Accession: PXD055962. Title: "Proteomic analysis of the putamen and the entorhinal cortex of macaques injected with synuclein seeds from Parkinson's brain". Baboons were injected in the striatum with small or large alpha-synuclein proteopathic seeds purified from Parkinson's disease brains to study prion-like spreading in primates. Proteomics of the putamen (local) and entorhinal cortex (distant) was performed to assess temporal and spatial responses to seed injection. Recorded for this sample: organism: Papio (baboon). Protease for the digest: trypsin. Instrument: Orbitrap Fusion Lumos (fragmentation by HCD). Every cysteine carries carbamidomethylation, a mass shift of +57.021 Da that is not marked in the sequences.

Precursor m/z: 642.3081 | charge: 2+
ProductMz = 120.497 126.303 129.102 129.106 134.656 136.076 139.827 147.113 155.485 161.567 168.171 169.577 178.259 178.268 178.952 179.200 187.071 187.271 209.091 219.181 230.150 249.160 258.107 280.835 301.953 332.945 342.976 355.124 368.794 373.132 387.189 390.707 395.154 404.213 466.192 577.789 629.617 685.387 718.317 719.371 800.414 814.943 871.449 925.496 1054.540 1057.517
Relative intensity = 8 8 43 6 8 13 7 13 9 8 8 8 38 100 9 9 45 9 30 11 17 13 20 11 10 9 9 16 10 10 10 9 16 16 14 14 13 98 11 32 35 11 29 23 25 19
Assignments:
129.102  y1-H2O
147.113  y1
209.091  b2-H2O
258.107  internal-GEA
387.189  y3-NH3
395.154  b4-H2O
404.213  y3
466.192  b5-H2O
577.789  y11++
685.387  y6
800.414  y7
871.449  y8
1057.517  y10
Putative IDs:
  EPGEADPAIQEK	very high, 99%
Molecular formula: C54H86N14O22
Protein: Tubulin-specific chaperone D (TBCD, A0A096NTQ7)
Protein positions: 744-755
Precursor neutral mass: 1282.602 Da